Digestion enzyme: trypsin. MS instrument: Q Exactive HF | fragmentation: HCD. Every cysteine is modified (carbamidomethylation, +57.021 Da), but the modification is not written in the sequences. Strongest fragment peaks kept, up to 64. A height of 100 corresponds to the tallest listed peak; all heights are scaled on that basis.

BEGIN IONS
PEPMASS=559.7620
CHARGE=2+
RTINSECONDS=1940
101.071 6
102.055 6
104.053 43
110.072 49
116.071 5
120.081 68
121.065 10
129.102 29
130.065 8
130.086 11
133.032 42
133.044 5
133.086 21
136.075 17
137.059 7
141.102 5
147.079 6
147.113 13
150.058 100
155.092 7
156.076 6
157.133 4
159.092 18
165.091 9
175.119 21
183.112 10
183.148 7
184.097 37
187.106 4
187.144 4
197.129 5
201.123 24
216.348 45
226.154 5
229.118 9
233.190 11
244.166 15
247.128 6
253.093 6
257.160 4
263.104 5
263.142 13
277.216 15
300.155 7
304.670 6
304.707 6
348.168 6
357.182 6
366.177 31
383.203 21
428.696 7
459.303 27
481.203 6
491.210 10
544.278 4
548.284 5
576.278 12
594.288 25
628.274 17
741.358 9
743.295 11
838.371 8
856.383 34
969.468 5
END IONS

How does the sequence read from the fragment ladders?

Given a precursor m/z of 559.7620 and a charge of 2+, the neutral mass equals 1117.509 Da.

b ions: N-terminus first, starting mass one proton (1.007):
b2 229.118: +228.111 = a gap (could be D + L/I, or E + V, or M + P, in either order)
b3 366.177: +137.059 = H
b ion 594.288: +228.111 = a gap (could be D + L/I, or E + V, or M + P, in either order)
b ion 741.358: +147.070 = F
b ion 856.383: +115.025 = D
b ion 969.468: +113.085 = L/I
Taking water and the last b ion from MH+ leaves 131.04 = M

Putting the steps together: {228.111}H{228.111}FDLM. This is not a full sequence. L stands for leucine or isoleucine, which have the same mass.

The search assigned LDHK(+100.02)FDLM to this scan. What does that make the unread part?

228.111 = LD (calculated 228.111)
228.111 = K(+100.02) (calculated 228.111)
Calculated mass 1117.511 Da; observed 1117.509 Da.

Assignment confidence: 90%
Peak labels:
mz,ion
150.058,y1
263.142,y2
229.118,b2
366.177,b3
594.288,b4
741.358,b5
856.383,b6
428.696,b6++
969.468,b7
348.168,b3-H2O
576.278,b4-H2O
838.371,b6-H2O
201.123,a2
253.093,int DH
263.104,int FD
481.203,int DHK(+100.02)
491.210,int K(+100.02)FD
628.274,int DHK(+100.02)F
104.053,imm(M)
110.072,imm(H)
120.081,imm(F)